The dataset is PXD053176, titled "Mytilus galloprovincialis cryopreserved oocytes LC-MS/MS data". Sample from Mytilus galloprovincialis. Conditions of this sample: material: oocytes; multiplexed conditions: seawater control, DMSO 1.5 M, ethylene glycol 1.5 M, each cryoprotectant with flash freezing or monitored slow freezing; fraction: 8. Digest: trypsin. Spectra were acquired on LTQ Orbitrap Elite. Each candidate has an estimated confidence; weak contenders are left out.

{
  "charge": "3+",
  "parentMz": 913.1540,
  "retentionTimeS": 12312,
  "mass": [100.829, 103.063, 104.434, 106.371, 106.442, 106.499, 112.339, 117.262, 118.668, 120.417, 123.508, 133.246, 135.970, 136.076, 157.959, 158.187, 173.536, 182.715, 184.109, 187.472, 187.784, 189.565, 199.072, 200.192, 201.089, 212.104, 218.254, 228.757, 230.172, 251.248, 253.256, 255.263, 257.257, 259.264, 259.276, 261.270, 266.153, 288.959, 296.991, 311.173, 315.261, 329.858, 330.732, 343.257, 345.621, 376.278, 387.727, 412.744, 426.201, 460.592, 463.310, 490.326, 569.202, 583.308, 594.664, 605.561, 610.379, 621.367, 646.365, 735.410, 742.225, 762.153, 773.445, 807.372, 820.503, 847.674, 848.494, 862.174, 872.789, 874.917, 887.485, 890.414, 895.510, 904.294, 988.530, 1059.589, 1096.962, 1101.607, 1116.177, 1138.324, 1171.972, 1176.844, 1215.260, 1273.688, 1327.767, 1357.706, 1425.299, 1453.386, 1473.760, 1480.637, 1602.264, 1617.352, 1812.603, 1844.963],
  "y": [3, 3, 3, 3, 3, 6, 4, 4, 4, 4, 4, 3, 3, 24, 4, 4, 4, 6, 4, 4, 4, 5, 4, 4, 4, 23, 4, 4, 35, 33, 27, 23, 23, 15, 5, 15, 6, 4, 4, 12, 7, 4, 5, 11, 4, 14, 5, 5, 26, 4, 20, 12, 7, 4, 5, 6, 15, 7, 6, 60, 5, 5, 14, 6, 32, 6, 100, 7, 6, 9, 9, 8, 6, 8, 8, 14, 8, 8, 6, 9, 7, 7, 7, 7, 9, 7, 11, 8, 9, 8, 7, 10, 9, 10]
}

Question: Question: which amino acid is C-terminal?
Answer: Lysine, symbol K.

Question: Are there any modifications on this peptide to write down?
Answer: Yes (a TMT 6/10/11-plex tag on the N-terminus and a TMT 6/10/11-plex tag on K20).

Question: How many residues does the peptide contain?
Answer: It has 20 residues.

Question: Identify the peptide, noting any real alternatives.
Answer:
- [+229.1629]-IFMGGLPNVDAEYLTNYFSK[+229.1629] (prob. 0.99)

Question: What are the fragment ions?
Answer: 848.494 (b(6)); 735.410 (b(5)); 230.172 (cleaved tag); 820.503 (a(6)); 426.201 (PNVD internal); 136.076 (Y immonium); 463.310 (y(2)); 610.379 (y(3)); 1059.589 (b(8)); 773.445 (y(4)); 376.278 (y(1)); 311.173 (PNV internal); 490.326 (b(2)); 343.257 (b(1)); 1473.760 (b(12)); 887.485 (y(5)); 988.530 (y(6)); 1101.607 (y(7)); 621.367 (b(3)); 315.261 (a(1)); 1273.688 (b(10))

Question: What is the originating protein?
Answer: RNA-binding protein Musashi (MGAL_10B043474, A0A8B6D2S3), residues 117 to 136.

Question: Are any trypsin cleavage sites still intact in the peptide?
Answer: Missed cleavages: none.

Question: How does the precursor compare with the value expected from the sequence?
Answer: Theoretical m/z = 913.1486, thus error = +6.0 ppm.

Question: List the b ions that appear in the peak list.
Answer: b1, b2, b3, b5, b6, b8, b10 and b12.